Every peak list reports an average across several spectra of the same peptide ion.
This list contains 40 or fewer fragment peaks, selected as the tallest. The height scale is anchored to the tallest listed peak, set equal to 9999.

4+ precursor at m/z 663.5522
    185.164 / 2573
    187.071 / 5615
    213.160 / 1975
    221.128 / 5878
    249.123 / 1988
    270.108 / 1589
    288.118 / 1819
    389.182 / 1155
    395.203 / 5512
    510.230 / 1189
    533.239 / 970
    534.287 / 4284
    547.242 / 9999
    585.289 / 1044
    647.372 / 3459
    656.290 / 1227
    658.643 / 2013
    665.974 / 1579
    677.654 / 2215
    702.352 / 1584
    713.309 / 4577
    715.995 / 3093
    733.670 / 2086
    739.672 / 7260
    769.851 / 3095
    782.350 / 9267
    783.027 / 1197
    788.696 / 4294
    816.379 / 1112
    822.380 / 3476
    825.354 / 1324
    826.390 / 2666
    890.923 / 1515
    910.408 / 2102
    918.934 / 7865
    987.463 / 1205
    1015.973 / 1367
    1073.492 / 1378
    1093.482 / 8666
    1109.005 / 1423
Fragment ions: 395.203 y3, 510.230 y4, 825.354 y6, 656.290 y10++, 713.309 y11++, 769.851 y12++, 826.390 y13++, 918.934 y15++, 987.463 y16++, 658.643 y16+++, 1015.973 y17++, 677.654 y17+++, 1073.492 y18++, 715.995 y18+++, 1109.005 y19++, 739.672 y19+++, 788.696 y20+++, 822.380 y21+++, 187.071 b2, 288.118 b3, 270.108 b3-H2O, 221.128 TF-CO internal, 249.123 TF internal
Likeliest peptide: GETFADGHGQLLNTNRDWEDGYR
Probability: 0.99
Next best: none in contention
Calculated monoisotopic mass: 2650.1797 Da; Taxon: Escherichia coli

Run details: Sample source (organism): Escherichia coli. The fragmentation method was HCD.